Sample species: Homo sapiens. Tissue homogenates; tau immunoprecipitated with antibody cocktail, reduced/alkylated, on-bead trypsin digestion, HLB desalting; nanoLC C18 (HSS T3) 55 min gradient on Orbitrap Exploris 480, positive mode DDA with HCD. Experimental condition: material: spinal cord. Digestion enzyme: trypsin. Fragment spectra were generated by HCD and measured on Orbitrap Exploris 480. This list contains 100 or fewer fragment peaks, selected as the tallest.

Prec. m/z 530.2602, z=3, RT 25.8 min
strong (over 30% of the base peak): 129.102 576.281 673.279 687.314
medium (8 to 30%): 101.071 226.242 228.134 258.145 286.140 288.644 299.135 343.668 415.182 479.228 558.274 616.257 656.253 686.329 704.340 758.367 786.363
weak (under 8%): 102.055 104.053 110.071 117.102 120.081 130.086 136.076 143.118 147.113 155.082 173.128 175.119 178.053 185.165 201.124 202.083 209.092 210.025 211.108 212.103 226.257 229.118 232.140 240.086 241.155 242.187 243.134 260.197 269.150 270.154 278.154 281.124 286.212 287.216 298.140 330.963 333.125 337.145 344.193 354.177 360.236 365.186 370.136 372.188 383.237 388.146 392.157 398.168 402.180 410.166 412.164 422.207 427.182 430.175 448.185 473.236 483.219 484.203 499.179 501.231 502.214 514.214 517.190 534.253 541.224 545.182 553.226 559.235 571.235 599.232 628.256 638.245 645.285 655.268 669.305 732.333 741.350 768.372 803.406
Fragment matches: y1 +K = 147.113, y2 +M = 278.154, y3 +S = 365.186, y4 +G = 422.207, y5 +G = 479.228, y6 +P = 576.281, y6++ = 288.644, y7 +Q = 704.340, y8 +V = 803.406, b2 +(+43.01)-LE = 286.140, b3 +E = 415.182, b4 +S = 502.214, b5 +G = 559.235, b6 +G = 616.257, b7 +G = 673.279, b8 +L = 786.363, y1-NH3 = 130.086, y6-H2O = 558.274, y7-H2O = 686.329, y7-NH3 = 687.314, y7-H2O++ = 343.668, b4-H2O = 484.203, b5-H2O = 541.224, b7-H2O = 655.268, a1 = 129.102, a2 = 258.145, a7 = 645.285, a8 = 758.367, int. PG = 155.082, int. SGG = 202.083, int. PGG = 212.103, int. VQ = 228.134, int. PGGS = 299.135, int. GGSM = 333.125, int. PGGSM = 430.175, Q immonium = 101.071, E immonium = 102.055, M immonium = 104.053
Rank 1: (+43.01)-LEESGGGLVQPGGSMK, 0.90
Mods: carbamylation on the N-terminus
Chemical formula: C65H109N19O25S
Theoretical neutral mass: 1587.7563 Da
Error: +1.6 ppm
Bonds covered: 14 of 15